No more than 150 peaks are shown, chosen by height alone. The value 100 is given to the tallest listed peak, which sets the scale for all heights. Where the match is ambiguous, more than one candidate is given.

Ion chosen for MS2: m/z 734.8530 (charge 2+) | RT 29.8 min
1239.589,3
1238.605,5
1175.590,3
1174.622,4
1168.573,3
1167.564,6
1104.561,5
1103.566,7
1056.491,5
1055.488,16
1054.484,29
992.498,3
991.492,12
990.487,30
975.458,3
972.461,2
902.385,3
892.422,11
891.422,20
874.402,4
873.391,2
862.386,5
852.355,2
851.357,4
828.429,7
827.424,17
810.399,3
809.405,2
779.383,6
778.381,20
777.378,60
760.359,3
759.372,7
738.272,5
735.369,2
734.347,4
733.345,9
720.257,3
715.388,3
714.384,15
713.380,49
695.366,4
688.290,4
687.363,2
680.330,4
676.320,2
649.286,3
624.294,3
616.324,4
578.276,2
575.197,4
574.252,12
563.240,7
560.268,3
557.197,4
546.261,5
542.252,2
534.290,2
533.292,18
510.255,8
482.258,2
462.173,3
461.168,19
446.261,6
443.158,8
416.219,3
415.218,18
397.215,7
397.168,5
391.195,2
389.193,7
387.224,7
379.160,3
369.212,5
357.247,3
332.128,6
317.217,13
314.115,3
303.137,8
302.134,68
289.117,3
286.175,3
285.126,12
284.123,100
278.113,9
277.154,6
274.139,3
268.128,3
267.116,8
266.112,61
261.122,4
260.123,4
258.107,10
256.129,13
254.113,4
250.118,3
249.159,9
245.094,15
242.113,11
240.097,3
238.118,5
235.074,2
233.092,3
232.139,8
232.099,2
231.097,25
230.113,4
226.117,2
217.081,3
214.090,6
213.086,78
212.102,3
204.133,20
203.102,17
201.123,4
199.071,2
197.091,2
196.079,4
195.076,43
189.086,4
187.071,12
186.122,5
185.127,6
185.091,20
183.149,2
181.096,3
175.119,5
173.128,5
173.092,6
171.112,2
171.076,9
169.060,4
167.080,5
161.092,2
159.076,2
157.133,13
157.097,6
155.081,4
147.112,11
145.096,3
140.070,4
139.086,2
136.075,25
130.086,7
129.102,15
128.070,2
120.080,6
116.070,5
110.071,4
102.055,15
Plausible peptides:
  [Acetyl]-STAIYNPM[Oxidation]SEIGK	strong
Elemental formula: C63H101N15O23S
Theoretical neutral mass: 1467.6915 Da
Precursor error: -0.1 ppm
Bonds covered: 11 of 12
From protein: Histone-lysine N-methyltransferase, H3 lysine-79 specific (DOT1, Q04089)
Location: 258-270
Protein's organism: Saccharomyces cerevisiae
Fragment assignments: 102.055: a1, 129.102: y1-H2O, 130.086: y1-NH3, 136.075: imm. Y, 145.096: int TA-CO, 147.112: y1, 155.081: int TA-H2O, 157.133: int AI-CO, 171.112: int IG, 173.092: int TA, 185.127: int AI, 186.122: y2-H2O, 189.086: int SE-CO, 199.071: int SE-H2O, 203.102: a2, 204.133: y2, 212.102: int NP, 213.086: b2-H2O, 214.090: b2-H2O 13C, 217.081: int SE, 231.097: b2, 232.099: b2 13C, 235.074: int M[Oxidation]S, 245.094: int PM[Oxidation], 249.159: int IY-CO, 250.118: int YN-CO, 274.139: a3, 277.154: int IY, 278.113: int YN, 284.123: b3-H2O, 285.126: b3-H2O 13C, 286.175: int TAI, 302.134: b3, 303.137: b3 13C, 314.115: int PM[Oxidation]S-H2O, 317.217: y3, 332.128: int PM[Oxidation]S, 387.224: a4, 389.193: y7++, 391.195: int IYN, 415.218: b4, 416.219: b4 13C, 446.261: y4, 461.168: int PM[Oxidation]SE, 462.173: int PM[Oxidation]SE 13C, 533.292: y5, 560.268: b5-H2O, 574.252: int PM[Oxidation]SEI, 578.276: b5, 616.324: y6-CH4SO, 680.330: y6, 713.380: y7-CH4SO, 714.384: y7-CH4SO 13C, 715.388: y7-CH4SO 13C2, 759.372: y7-H2O, 760.359: y7-NH3, 777.378: y7, 778.381: y7 13C, 779.383: y7 13C2, 827.424: y8-CH4SO, 828.429: y8-CH4SO 13C, 874.402: y8-NH3, 891.422: y8, 892.422: y8 13C, 990.487: y9-CH4SO, 991.492: y9-CH4SO 13C, 992.498: y9-CH4SO 13C2, 1054.484: y9, 1055.488: y9 13C, 1056.491: y9 13C2, 1103.566: y10-CH4SO, 1104.561: y10-CH4SO 13C, 1167.564: y10, 1168.573: y10 13C, 1238.605: y11

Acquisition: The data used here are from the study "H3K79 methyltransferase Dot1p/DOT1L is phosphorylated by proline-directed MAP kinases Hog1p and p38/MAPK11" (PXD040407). Organism of origin: Saccharomyces cerevisiae. The study maps sites on the H3K79 methyltransferase Dot1p that are phosphorylated by the MAP kinase Hog1p, using in vitro kinase assays with dead-kinase controls (Hog1p-K52R, Hog1p-D144A) to rule out co-purified kinases. This entry holds one run: Dot1p purified from a yeast hog1 slt2 double-knockout strain. enzyme=trypsin. Instrument: Q Exactive HF.